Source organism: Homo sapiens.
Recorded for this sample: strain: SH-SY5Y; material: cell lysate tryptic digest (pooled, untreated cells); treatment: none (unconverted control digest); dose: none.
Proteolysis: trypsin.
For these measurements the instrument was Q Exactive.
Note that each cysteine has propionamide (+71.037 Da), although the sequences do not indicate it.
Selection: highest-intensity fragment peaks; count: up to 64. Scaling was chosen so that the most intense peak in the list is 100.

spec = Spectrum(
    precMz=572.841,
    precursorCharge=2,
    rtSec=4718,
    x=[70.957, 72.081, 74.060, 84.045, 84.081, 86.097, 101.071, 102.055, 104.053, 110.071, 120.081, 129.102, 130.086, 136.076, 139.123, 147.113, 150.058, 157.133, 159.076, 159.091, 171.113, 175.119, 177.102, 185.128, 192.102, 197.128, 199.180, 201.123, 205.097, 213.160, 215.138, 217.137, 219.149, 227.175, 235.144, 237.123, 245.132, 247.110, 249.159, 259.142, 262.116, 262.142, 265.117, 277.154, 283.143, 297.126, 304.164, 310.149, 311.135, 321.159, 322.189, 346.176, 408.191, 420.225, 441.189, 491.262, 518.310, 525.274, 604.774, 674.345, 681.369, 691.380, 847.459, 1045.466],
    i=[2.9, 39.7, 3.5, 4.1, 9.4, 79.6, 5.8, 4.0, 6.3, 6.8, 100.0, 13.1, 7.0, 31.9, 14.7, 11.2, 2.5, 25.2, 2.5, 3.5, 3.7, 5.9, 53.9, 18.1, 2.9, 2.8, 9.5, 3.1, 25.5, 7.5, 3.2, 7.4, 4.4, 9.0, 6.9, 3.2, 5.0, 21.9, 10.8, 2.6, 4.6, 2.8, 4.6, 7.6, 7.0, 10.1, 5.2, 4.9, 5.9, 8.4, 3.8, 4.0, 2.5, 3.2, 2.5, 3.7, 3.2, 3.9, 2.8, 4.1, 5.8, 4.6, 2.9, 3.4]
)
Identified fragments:
y1: 147.113
y2: 321.159
y3: 420.225
y4: 491.262
y6: 691.380
b2: 185.128
y1-H2O: 129.102
y1-NH3: 130.086
a2: 157.133
imm(V): 72.081
imm(K-NH3): 84.081
imm(L/I): 86.097
Best match: AILGVSLAVCK, 90%
PTMs: only the fixed ones; Theoretical neutral mass: 1143.6686 Da; Explained intensity: 32%; Cleavages seen: 6 of 10; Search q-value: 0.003; Observed mass: 1143.667 Da; Peptide ends: one end was not made by the enzyme; Order taken from the database: A1-I2, L3-V5, S6-L7